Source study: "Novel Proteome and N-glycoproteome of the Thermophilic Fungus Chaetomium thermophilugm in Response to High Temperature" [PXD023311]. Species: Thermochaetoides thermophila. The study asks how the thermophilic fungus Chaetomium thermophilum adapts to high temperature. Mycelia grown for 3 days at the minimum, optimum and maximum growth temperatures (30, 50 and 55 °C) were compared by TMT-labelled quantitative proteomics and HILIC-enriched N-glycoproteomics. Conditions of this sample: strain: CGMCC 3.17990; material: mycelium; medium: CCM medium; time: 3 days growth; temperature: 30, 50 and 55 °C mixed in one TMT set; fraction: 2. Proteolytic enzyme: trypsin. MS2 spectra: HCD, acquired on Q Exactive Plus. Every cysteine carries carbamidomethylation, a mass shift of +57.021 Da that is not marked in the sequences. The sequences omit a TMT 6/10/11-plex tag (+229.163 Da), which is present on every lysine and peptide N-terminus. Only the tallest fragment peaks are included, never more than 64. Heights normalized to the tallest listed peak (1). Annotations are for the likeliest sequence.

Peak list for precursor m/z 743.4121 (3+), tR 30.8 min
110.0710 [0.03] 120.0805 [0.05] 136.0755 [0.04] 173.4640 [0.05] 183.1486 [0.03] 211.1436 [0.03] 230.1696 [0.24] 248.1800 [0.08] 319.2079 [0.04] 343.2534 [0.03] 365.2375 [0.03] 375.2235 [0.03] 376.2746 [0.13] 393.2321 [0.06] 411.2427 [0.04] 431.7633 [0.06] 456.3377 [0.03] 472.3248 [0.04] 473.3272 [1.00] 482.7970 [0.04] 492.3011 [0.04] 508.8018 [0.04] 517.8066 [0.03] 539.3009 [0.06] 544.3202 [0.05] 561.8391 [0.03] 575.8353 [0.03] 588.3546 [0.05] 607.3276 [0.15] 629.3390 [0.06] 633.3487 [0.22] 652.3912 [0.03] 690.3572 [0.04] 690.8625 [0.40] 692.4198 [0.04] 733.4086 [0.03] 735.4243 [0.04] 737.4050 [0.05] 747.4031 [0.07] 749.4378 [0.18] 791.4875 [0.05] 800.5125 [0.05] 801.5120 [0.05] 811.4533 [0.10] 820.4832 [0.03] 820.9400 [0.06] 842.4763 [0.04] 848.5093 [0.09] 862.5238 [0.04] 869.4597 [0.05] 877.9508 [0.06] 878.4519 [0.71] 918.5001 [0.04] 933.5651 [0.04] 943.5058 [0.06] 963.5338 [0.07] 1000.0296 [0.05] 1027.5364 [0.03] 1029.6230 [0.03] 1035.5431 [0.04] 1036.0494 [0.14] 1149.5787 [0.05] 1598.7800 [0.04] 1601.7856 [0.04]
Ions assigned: 376.2746 y1 | 473.3272 y2 | 588.3546 y3 | 735.4243 y4 | 848.5093 y5 | 963.5338 y6 | 811.4533 y9 2+ | 918.5001 y11 2+ | 393.2321 b1 | 492.3011 b2 | 607.3276 b3 | 482.7970 b4 2+ | 575.8353 b5 2+ | 633.3487 b6 2+ | 690.8625 b7 2+ | 747.4031 b8 2+ | 820.9400 b9 2+ | 878.4519 b10 2+ | 365.2375 a1 | 737.4050 precursor-H2O 3+ | 120.0805 immonium F | 136.0755 immonium Y | 230.1696 tag ion
Best candidate: YVDKWDDLFDPK
Est. probability: 99%
Elemental formula: C97[13C]12H161N18[15N]3O28
Monoisotopic mass: 2227.2134 Da
Error: +0.5 ppm
Backbone bonds with an ion: 11 of 11
Protein match: Squalene synthase (CTHT_0047830, G0SAU6)
Position in protein: 249-260
Species: Chaetomium thermophilum
Observed mass: 2227.214 Da
Order taken from the database: none